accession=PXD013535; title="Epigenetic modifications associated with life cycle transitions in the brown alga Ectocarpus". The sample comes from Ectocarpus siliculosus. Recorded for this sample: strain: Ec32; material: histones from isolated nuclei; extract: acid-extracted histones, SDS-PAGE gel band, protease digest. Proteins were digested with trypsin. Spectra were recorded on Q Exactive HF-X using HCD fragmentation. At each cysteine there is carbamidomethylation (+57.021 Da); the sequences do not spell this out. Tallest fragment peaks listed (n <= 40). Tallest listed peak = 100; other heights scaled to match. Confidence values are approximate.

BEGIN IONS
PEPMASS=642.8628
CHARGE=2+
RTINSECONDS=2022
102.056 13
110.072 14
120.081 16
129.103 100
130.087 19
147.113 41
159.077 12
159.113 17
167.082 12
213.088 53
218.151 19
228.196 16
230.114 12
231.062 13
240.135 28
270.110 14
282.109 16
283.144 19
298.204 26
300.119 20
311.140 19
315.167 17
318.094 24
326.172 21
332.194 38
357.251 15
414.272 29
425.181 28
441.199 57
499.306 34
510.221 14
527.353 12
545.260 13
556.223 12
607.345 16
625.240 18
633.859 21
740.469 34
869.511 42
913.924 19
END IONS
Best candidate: ASEKEGGVLGPLK [0.99]
PTMs: none | Elemental formula: C56H97N15O19 | Precursor error: +2.0 ppm | Intensity explained: 45% | From protein: Uncharacterized protein (Esi_0008_0242, D7G778) | Neutral mass: 1283.711 Da
Annotated peaks: 147.113 is y1; 357.251 is y3; 414.272 is y4; 527.353 is y5; 740.469 is y8; 869.511 is y9; 499.306 is y10^2; 607.345 is y12^2; 159.077 is b2; 545.260 is b5; 129.103 is y1-H2O; 130.087 is y1-NH3; 270.110 is b3-H2O; 633.859 is p-H2O^2; 315.167 is internal KEG; 102.056 is imm(E)